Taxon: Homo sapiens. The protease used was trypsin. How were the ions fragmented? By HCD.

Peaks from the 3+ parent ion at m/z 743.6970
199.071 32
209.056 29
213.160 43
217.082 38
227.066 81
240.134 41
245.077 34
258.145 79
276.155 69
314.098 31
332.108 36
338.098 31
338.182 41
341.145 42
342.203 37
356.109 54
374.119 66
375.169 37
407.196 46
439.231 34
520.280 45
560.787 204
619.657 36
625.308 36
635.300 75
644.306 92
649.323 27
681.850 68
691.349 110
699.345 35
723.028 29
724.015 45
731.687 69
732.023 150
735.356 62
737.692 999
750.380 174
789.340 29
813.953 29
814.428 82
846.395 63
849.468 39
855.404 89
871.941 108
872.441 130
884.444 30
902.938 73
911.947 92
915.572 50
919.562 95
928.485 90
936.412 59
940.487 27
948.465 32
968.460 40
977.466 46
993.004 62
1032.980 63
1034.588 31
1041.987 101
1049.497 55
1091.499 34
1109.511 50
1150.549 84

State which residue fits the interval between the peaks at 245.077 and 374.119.
Observed 129.042, residue mass 129.043, matched to glutamate (E).

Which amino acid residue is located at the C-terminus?
That is lysine (K).

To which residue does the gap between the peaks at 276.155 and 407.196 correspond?
The separation is 131.041, consistent with methionine (M) at residue mass 131.040.

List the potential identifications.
{"[+42.0106]-DSELDKHLESRVEEIMEK": "99%"}

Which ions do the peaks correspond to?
{"217.08": "a2", "227.07": "b2-H2O", "245.08": "b2", "258.15": "y2-H2O", "276.16": "y2", "356.11": "b3-H2O", "374.12": "b3", "407.20": "y3", "520.28": "y4", "560.79": "y9++", "625.31": "y10++", "649.32": "y5", "681.85": "y11++", "691.35": "y17+++", "737.69": "p-H2O+++", "750.38": "y12++", "814.43": "y13++", "846.40": "b14-H2O++", "855.40": "b14++", "871.94": "y14++", "872.44": "y14++ isotope", "902.94": "b15-H2O++", "911.95": "b15++", "928.49": "y15++", "968.46": "b16-H2O++", "977.47": "b16++", "993.00": "y16++", "1032.98": "b17-H2O++", "1041.99": "b17++", "1091.50": "b9-H2O", "1109.51": "b9"}